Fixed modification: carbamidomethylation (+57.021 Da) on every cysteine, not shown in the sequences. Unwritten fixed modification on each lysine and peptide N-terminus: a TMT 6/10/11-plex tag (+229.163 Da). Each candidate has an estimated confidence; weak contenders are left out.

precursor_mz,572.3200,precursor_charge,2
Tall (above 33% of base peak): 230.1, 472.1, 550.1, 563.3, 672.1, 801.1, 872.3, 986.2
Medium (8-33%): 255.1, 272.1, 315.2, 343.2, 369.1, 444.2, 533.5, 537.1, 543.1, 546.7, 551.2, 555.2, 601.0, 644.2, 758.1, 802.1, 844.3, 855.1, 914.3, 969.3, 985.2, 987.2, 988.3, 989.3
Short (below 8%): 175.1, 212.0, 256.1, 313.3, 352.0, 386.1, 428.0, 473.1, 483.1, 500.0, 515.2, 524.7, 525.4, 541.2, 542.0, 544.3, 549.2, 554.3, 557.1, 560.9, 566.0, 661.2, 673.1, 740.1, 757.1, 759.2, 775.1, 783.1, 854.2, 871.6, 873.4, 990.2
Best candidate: IEATNNPR, very high, 99%
Formula: C45[13C]4H83N14[15N]O16; Error: +0.7 ppm; Intensity explained: 58%; Bonds covered: 7 of 7; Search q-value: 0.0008
Fragment matches: {"y1": 175.1, "y2": 272.1, "y3": 386.1, "y4": 500.0, "y5": 601.0, "y6": 672.1, "y7": 801.1, "b1": 343.2, "b2": 472.1, "b3": 543.1, "b4": 644.2, "b5": 758.1, "b6": 872.3, "b7": 969.3, "y3-NH3": 369.1, "y4-NH3": 483.1, "y7-H2O": 783.1, "b5-H2O": 740.1, "b6-H2O": 854.2, "a1": 315.2, "a2": 444.2, "a3": 515.2, "a6": 844.3, "parent-H2O^2+": 563.3, "b2 13C": 473.1, "b3 13C": 544.3, "y6 13C": 673.1, "b5 13C": 759.2, "y7 13C": 802.1, "b6 13C": 873.4}

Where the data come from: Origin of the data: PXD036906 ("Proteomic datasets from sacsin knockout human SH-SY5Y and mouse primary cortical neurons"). Source organism: Mus musculus. The proteins had been digested by trypsin. Peptide fragmentation: CID. Low-resolution MS/MS; allow 0.5 m/z on fragment masses.